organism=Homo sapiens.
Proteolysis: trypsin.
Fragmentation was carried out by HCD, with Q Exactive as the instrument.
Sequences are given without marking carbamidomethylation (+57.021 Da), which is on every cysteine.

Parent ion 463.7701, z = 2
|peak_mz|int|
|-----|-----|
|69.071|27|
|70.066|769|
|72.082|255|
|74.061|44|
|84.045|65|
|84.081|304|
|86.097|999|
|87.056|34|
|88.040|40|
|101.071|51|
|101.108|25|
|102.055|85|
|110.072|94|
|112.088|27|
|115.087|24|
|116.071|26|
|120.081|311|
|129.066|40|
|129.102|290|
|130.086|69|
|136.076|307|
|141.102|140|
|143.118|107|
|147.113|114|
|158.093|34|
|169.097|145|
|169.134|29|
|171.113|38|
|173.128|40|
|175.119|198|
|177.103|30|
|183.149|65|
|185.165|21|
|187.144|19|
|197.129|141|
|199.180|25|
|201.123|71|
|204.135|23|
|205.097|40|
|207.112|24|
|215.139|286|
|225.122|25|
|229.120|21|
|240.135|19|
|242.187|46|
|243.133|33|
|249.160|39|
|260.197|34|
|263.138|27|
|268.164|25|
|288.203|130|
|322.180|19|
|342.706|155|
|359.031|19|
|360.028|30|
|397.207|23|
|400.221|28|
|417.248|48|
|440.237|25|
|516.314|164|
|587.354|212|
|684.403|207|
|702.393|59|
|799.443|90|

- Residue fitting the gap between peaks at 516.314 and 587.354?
  The two peaks differ by 71.040; this matches alanine (A), residue mass 71.037.

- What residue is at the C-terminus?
  R, arginine.

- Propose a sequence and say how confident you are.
  ELPAVELR
P(correct): 0.99

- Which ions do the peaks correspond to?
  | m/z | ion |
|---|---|
| 175.119 | y1+ |
| 288.203 | y2+ |
| 417.248 | y3+ |
| 516.314 | y4+ |
| 587.354 | y5+ |
| 684.403 | y6+ |
| 342.706 | y6++ |
| 243.133 | b2+ |
| 158.093 | y1-NH3+ |
| 400.221 | y3-NH3+ |
| 225.122 | b2-H2O+ |
| 322.180 | b3-H2O+ |
| 102.055 | a1+ |
| 215.139 | a2+ |
| 141.102 | internal-PA-CO |
| 143.118 | internal-AV-CO |
| 169.097 | internal-PA |
| 171.113 | internal-AV |
| 201.123 | internal-VE-CO |
| 229.120 | internal-VE |
| 268.164 | internal-PAV |
| 397.207 | internal-PAVE |
| 70.066 | P immonium |
| 72.082 | V immonium |
| 84.045 | E-H2O immonium |
| 86.097 | L/I immonium |
| 112.088 | R-NH3 immonium |

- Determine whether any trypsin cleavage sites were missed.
  There are none.

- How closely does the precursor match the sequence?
  The mass error is +2.6 ppm, as the calculated m/z is 463.7689.